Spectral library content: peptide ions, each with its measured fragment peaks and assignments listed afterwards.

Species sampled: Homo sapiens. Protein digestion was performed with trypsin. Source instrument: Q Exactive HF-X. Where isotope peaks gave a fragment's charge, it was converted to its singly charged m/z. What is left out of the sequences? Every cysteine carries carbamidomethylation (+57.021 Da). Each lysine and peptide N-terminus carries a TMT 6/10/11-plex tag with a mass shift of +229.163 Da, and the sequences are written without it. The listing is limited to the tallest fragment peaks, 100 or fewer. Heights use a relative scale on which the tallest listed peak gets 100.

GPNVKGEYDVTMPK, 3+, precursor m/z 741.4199
mz[101.07]=1
mz[110.07]=2
mz[136.08]=2 "imm Y"
mz[158.13]=2
mz[173.15]=2
mz[175.12]=2
mz[175.16]=3
mz[188.16]=3
mz[212.10]=1 "internal PN"
mz[213.37]=2
mz[229.16]=1
mz[229.17]=1
mz[230.17]=36 "intact tag"
mz[248.18]=10
mz[259.20]=2 "a1"
mz[287.19]=7 "b1"
mz[299.06]=1
mz[299.18]=1
mz[315.20]=2
mz[316.21]=8
mz[318.21]=4
mz[374.22]=2
mz[376.28]=8 "y1"
mz[447.24]=1
mz[472.33]=1
mz[473.33]=41 "y2"
mz[498.29]=3 "b3"
mz[532.31]=1
mz[560.30]=1
mz[569.36]=3 "a4"
mz[578.31]=1
mz[591.37]=1
mz[597.36]=3 "b4"
mz[604.37]=6 "y3"
mz[705.42]=7 "y4"
mz[797.49]=3
mz[804.49]=9 "y5"
mz[919.51]=3 "y6"
mz[926.62]=2 "a5"
mz[954.61]=6 "b5"
mz[1011.63]=3 "b6"
mz[1082.57]=3 "y7"
mz[1112.68]=5 "a7"
mz[1140.68]=11 "b7"
mz[1261.65]=8
mz[1268.64]=3 "y9"
mz[1275.75]=3 "a8"
mz[1303.74]=4 "b8"
mz[1320.76]=2
mz[1324.73]=1
mz[1346.78]=2
mz[1360.71]=1
mz[1418.77]=58 "b9"
mz[1461.76]=1
mz[1489.84]=2 "a10"
mz[1517.84]=11 "b10"
mz[1574.86]=5
mz[1590.89]=3 "a11"
mz[1592.80]=3
mz[1600.87]=8 "b11-H2O"
mz[1618.89]=18 "b11"
mz[1625.90]=3 "y10"
mz[1721.93]=2 "a12"
mz[1724.97]=1 "y11"
mz[1731.91]=3 "b12-H2O"
mz[1749.93]=8 "b12"
mz[1835.95]=1
mz[1908.00]=6
mz[1912.01]=2
mz[1936.06]=4 "y13"
mz[1993.08]=6
mz[2047.11]=7
mz[2065.13]=53
mz[2178.23]=2
mz[2204.23]=6
mz[2221.11]=16
mz[2222.25]=100 "parent"
ID confidence: 0.99